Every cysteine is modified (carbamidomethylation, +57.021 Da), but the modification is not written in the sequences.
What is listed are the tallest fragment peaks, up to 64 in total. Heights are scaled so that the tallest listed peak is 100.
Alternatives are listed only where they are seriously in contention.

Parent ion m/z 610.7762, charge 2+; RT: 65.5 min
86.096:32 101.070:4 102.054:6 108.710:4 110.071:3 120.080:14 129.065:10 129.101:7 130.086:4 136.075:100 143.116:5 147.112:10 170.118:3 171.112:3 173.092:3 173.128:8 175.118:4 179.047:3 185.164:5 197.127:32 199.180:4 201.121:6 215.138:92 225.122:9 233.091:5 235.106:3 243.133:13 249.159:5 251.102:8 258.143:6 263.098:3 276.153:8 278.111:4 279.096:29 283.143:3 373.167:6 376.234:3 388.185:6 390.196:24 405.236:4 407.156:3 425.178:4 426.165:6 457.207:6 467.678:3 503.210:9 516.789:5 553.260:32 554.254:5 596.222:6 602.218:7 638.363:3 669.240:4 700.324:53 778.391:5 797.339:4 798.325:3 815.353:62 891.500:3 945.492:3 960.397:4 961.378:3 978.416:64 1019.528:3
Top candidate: EIYDFYNEK, probability 99%
Modified residues: none
Monoisotopic mass: 1219.5397 Da
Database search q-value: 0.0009
Protein: Sucrase-isomaltase, intestinal (Sis, F8VQM5)
Protein positions: 1368-1376
Order taken from the database: E1-I2
Annotation: {"136.075": "imm Y", "215.138": "a2", "978.416": "y7", "815.353": "y6", "700.324": "y5", "553.260": "y4", "86.096": "imm L/I", "279.096": "int(YD)", "390.196": "y3", "120.080": "imm F", "243.133": "b2", "147.112": "y1", "503.210": "b4-H2O", "225.122": "b2-H2O", "251.102": "int(YD-CO)", "276.153": "y2", "129.101": "y1-H2O", "258.143": "y2-H2O", "426.165": "int(YDF)", "102.054": "a1", "373.167": "y3-NH3", "388.185": "b3-H2O", "797.339": "y6-H2O", "425.178": "int(FYN)", "278.111": "int(YN)", "960.397": "y7-H2O", "130.086": "y1-NH3", "798.325": "y6-NH3", "407.156": "int(YNE)"}

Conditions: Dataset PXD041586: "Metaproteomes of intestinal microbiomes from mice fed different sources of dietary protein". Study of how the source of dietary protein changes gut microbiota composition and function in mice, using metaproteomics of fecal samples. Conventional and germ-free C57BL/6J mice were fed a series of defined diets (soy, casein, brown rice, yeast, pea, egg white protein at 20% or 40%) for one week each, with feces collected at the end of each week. Sample conditions: strain: C57BL/6J; material: feces; treatment: 20% casein protein diet. The protein sample was treated with trypsin for digestion. Peptides were fragmented with HCD and the spectra were recorded on Q Exactive HF.